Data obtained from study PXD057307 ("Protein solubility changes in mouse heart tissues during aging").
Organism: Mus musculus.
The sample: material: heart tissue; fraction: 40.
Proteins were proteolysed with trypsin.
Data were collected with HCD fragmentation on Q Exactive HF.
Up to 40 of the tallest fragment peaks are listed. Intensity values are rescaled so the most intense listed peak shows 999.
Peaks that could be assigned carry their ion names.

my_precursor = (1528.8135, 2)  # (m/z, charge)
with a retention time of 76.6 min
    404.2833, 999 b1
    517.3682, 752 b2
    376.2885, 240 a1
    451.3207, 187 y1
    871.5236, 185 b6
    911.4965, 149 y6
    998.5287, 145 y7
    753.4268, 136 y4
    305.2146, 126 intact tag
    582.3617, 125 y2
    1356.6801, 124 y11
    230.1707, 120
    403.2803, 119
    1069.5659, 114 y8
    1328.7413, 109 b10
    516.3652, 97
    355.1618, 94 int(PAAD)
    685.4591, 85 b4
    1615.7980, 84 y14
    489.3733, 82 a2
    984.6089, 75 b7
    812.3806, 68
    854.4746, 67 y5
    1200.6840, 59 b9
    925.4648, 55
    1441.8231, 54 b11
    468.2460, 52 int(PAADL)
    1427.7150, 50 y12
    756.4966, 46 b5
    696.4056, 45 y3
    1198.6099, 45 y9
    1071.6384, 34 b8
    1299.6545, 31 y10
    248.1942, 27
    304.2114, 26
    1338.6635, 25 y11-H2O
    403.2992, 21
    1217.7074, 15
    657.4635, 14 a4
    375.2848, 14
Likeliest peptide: (tmtpro)-VIPAADLSEQISTAGTEASGTGNMK(tmtpro) (99%)
Mods: a TMTpro tag on the N-terminus and a TMTpro tag on K25
Calculated monoisotopic mass: 3055.5993 Da
Precursor mass error: +4.3 ppm
Backbone bonds with an ion: 22 of 24